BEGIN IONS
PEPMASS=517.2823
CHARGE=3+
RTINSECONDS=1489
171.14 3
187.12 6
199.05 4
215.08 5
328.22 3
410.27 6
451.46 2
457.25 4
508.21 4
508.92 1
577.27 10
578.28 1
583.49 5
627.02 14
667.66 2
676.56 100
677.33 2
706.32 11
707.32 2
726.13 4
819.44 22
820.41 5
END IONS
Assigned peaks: 583.49 y10(2+), 627.02 y11(2+) +S, 676.56 y12(2+) +V, 726.13 y13(2+) +V, 199.05 b2 +VV, 819.44 b8, 410.27 b8(2+), 171.14 a2, 820.41 b8+i
Hits:
- VVVSGITYNKNEAR (probable, 90%)
Molecular formula: C67H112N20O22
Calculated monoisotopic mass: 1548.8260 Da
Matched intensity: 75%
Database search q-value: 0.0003
Order not fixed by the main ion series: G5-Y8, N9-R14

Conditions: The sample: run type: fraction series; organism: Methanosaeta and Candidatus Velamenicoccus archaeovorus (enrichment culture); material: cells; medium: methanogenic medium with limonene as carbon source; fraction: gel slice 10. Protein cleavage by trypsin. Instrument used: LTQ Orbitrap Velos. Fragmentation used: CID. Low-resolution MS/MS; allow 0.5 m/z on fragment masses.